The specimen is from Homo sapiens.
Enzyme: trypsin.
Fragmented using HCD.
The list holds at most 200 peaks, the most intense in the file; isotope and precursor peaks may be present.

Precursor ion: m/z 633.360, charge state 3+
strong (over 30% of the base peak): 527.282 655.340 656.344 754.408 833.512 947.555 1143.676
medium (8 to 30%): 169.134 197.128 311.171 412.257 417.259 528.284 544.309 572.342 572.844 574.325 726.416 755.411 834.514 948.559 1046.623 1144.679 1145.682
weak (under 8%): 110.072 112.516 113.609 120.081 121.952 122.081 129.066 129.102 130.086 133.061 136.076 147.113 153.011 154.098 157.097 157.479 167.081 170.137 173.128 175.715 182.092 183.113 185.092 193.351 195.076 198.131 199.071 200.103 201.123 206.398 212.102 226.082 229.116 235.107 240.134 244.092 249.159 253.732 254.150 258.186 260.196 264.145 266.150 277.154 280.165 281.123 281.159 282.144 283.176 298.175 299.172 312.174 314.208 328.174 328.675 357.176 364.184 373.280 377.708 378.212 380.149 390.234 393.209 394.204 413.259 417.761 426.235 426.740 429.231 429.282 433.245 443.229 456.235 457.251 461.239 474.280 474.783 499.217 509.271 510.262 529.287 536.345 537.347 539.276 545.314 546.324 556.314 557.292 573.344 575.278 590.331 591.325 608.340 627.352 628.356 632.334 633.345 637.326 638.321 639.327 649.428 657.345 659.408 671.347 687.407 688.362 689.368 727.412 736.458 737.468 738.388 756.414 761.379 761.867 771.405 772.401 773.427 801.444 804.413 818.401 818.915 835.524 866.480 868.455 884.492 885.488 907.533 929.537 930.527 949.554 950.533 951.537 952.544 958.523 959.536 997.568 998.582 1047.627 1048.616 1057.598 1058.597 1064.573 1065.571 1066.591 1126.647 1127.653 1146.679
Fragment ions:
mz,ion
147.113,y1
260.196,y2
373.280,y3
536.345,y4
649.428,y5
736.458,y6
833.512,y7
417.259,y7^2
947.555,y8
474.280,y8^2
1046.623,y9
1143.676,y10
572.342,y10^2
129.102,y1-18
130.086,y1-17
929.537,y8-18
930.527,y8-17
1126.647,y10-17
282.144,b3-18
627.352,prec-18^3
280.165,internal PSL-18
298.175,internal PSL
311.171,internal PVN
314.208,internal TVL
357.176,internal LDQ
364.184,internal SLY
429.231,internal TVLD
461.239,internal PSLY
574.325,internal PSLYL
608.340,internal PVNPSL
687.407,internal PSLYLI
136.076,imm(Y)
312.174,internal PVN 13C
417.761,y7^2 13C
474.783,y8^2 13C
537.347,y4 13C
572.844,y10^2 13C
573.344,y10^2 13C2
737.468,y6 13C
834.514,y7 13C
835.524,y7 13C2
948.559,y8 13C
949.554,y8 13C2
1047.627,y9 13C
1127.653,y10-17 13C
1144.679,y10 13C
1145.682,y10 13C2
1146.679,y10 13C3
Shortlist:
1. [Acetyl]-GTVLDQVPVNPSLYLIK - 99%
Modified residues: acetylation on the N-terminus; Share of listed intensity explained: 42%; Precursor neutral mass: 1897.058 Da; Order taken from the database: G1-V7